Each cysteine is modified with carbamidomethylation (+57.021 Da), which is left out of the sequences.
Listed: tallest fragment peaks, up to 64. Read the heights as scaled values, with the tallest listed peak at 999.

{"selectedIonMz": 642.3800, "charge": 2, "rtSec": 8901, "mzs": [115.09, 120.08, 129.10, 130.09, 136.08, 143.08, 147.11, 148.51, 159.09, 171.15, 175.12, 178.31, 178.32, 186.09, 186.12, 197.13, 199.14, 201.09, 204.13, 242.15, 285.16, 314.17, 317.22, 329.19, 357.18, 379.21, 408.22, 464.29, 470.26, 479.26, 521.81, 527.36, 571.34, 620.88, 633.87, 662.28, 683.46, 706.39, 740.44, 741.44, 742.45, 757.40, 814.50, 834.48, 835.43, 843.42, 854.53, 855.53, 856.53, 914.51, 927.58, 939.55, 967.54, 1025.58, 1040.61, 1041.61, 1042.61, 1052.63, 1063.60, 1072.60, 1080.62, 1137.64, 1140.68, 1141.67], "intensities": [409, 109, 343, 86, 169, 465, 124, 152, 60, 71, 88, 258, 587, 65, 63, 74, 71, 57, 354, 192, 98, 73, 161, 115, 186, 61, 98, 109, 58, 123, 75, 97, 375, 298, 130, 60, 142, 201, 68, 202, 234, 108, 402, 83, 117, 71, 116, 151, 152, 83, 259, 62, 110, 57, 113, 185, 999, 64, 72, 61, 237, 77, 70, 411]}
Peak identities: 147.11 = y1 | 204.13 = y2 | 317.22 = y3 | 527.36 = y5 | 683.46 = y6 | 814.50 = y7 | 927.58 = y8 | 464.29 = y8++ | 1042.61 = y9 | 521.81 = y9++ | 1141.67 = y10 | 571.34 = y10++ | 143.08 = b1 | 242.15 = b2 | 357.18 = b3 | 470.26 = b4 | 757.40 = b6 | 379.21 = b6++ | 967.54 = b8 | 1080.62 = b9 | 1137.64 = b10 | 129.10 = y1-H2O | 130.09 = y1-NH3 | 186.12 = y2-H2O | 1025.58 = y9-NH3 | 1063.60 = b9-NH3 | 115.09 = a1 | 939.55 = a8 | 1052.63 = a9 | 633.87 = precursor-NH3++
Hits:
1) [Carbamyl]-VVDLMRPLLGK (favoured)

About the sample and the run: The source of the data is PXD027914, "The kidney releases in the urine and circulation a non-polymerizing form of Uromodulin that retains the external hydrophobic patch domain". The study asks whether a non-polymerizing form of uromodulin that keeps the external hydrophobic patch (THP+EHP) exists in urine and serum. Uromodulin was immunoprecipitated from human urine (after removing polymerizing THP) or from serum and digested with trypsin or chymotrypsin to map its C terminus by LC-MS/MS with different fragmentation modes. Sample details: organism: Homo sapiens; method: Orbitrap Fusion Lumos, trypsin digest, EThcD. Cleaved with trypsin. Ion dissociation was performed by HCD.